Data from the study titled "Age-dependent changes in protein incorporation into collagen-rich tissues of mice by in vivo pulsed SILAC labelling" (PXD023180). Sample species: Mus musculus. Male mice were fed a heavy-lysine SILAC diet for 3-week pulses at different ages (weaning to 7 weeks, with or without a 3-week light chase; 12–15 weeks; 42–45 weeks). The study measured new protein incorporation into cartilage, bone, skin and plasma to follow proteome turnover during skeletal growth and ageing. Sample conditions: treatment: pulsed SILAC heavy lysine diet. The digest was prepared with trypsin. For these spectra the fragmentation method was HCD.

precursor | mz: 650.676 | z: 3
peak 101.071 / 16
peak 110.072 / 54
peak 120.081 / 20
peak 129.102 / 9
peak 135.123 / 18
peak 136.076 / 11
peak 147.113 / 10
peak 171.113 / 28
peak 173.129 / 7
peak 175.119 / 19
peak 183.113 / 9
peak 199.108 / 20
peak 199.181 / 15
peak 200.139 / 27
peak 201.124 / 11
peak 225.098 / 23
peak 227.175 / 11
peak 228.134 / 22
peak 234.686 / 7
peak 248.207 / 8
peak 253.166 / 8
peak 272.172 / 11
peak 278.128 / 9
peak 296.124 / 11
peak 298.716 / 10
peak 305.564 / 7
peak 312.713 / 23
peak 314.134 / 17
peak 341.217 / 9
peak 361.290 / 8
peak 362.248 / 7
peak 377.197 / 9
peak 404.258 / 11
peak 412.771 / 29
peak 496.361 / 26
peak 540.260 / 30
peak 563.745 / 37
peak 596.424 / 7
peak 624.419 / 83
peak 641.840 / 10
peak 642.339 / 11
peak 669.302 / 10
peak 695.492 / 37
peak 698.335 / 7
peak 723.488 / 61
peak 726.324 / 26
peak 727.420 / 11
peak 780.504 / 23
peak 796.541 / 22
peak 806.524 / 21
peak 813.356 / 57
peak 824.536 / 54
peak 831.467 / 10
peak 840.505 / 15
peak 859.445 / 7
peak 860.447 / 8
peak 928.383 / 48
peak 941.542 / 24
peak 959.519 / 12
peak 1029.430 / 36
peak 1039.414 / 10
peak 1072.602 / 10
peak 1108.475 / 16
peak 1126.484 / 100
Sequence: LRLLQVTPTDSGEYVCR (0.99)
Elemental formula: C84H140N24O27S
Calculated monoisotopic mass: 1949.0040 Da
Intensity explained: 74%
Cleavages seen: 13 of 16
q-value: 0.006
Species: Mus musculus
Measured neutral mass: 1949.006 Da
Residues the ladder does not order: L1-L4
Identified fragments:
peak 101.071 / 16 imm Q
peak 110.072 / 54 ?
peak 120.081 / 20 ?
peak 129.102 / 9 ?
peak 135.123 / 18 ?
peak 136.076 / 11 imm Y
peak 147.113 / 10 ?
peak 171.113 / 28 internal TP-CO
peak 173.129 / 7 internal VT-CO
peak 175.119 / 19 y1
peak 183.113 / 9 internal VT-H2O
peak 199.108 / 20 internal TP
peak 199.181 / 15 internal LL-CO
peak 200.139 / 27 internal QV-CO
peak 201.124 / 11 internal VT
peak 225.098 / 23 ?
peak 227.175 / 11 internal LL
peak 228.134 / 22 internal QV
peak 234.686 / 7 ?
peak 248.207 / 8 ?
peak 253.166 / 8 b2-NH3
peak 272.172 / 11 ?
peak 278.128 / 9 y2
peak 296.124 / 11 internal PTD-H2O
peak 298.716 / 10 ?
peak 305.564 / 7 ?
peak 312.713 / 23 b5++
peak 314.134 / 17 internal PTD
peak 341.217 / 9 internal LQV
peak 361.290 / 8 ?
peak 362.248 / 7 b6++
peak 377.197 / 9 y3
peak 404.258 / 11 b7-NH3++
peak 412.771 / 29 b7++
peak 496.361 / 26 b4
peak 540.260 / 30 y4
peak 563.745 / 37 y10++
peak 596.424 / 7 a5
peak 624.419 / 83 b5
peak 641.840 / 10 ?
peak 642.339 / 11 ?
peak 669.302 / 10 y5
peak 695.492 / 37 a6
peak 698.335 / 7 ?
peak 723.488 / 61 b6
peak 726.324 / 26 y6
peak 727.420 / 11 ?
peak 780.504 / 23 ?
peak 796.541 / 22 a7
peak 806.524 / 21 b7-H2O
peak 813.356 / 57 y7
peak 824.536 / 54 b7
peak 831.467 / 10 ?
peak 840.505 / 15 ?
peak 859.445 / 7 ?
peak 860.447 / 8 ?
peak 928.383 / 48 y8
peak 941.542 / 24 ?
peak 959.519 / 12 ?
peak 1029.430 / 36 y9
peak 1039.414 / 10 ?
peak 1072.602 / 10 ?
peak 1108.475 / 16 y10-H2O
peak 1126.484 / 100 y10